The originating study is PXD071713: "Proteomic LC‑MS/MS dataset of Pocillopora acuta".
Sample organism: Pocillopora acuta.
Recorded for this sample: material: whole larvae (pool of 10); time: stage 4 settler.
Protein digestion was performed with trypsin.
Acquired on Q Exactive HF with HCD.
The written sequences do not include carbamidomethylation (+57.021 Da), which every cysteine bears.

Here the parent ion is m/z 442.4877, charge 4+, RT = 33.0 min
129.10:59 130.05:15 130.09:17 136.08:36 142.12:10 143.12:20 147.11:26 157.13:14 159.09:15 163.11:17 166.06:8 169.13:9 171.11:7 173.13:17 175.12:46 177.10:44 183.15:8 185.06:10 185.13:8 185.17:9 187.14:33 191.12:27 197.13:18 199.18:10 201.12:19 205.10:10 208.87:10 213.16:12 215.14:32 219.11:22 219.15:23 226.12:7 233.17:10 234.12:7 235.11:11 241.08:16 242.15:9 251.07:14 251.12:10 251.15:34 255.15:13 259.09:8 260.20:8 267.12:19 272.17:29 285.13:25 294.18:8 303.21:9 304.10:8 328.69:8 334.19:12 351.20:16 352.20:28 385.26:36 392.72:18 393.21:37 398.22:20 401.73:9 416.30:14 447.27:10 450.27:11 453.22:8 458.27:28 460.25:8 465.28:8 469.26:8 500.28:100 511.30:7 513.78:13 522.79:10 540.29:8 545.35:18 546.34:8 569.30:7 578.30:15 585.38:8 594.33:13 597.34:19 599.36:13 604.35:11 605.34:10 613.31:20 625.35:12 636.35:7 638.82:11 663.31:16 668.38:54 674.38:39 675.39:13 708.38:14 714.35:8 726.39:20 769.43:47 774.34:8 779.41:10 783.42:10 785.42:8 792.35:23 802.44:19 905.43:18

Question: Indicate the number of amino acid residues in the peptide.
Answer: A total of 14 residues.

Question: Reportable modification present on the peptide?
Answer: No, nothing to report.

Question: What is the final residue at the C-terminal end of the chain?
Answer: Arginine (R).

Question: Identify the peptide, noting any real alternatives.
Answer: IHTLEEELQEELKR (confident)

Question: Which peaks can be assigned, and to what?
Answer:
175.12: y(1)
303.21: y(2)
416.30: y(3)
545.35: y(4)
674.38: y(5)
802.44: y(6)
401.73: y(6)++
458.27: y(7)++
522.79: y(8)++
708.38: y(11)++
251.15: b(2)
352.20: b(3)
465.28: b(4)
594.33: b(5)
328.69: y(5)-H2O++
785.42: y(6)-NH3
392.72: y(6)-H2O++
393.21: y(6)-NH3++
513.78: y(8)-H2O++
578.30: y(9)-H2O++
334.19: b(3)-H2O
447.27: b(4)-H2O

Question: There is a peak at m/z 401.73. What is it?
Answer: That peak, m/z 401.73, is y(6)++: the last 6 residues (QEELKR), charge 2+.